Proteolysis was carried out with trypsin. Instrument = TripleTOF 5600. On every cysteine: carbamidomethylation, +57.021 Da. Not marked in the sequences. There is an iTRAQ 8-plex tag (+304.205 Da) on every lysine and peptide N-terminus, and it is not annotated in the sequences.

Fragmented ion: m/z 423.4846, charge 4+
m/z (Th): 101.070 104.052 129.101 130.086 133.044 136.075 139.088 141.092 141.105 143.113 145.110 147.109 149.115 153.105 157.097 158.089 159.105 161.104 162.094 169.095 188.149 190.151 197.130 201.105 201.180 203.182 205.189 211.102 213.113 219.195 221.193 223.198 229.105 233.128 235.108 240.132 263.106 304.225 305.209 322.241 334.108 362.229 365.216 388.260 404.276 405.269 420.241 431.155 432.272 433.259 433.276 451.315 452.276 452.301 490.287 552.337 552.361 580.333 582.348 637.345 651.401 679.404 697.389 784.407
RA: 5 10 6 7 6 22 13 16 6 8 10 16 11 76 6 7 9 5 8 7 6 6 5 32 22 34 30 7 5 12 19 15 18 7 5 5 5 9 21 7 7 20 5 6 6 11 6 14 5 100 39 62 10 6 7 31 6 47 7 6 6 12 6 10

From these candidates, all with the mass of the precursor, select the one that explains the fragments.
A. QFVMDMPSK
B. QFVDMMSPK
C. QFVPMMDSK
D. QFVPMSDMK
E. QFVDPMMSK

Choose D, QFVPMSDMK. The matched b and y ions number 4 for A, 4 for B, 5 for C, 7 for D and 4 for E.

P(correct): 0.99
Identified fragments: 451.32 is y1+ | 582.35 is y2+ | 697.39 is y3+ | 784.41 is y4+ | 433.28 is b1+ | 580.33 is b2+ | 679.40 is b3+ | 405.27 is a1+ | 552.34 is a2+ | 651.40 is a3+ | 431.16 is int(PMSD) | 101.07 is immonium Q | 104.05 is immonium M | 305.21 is tag ion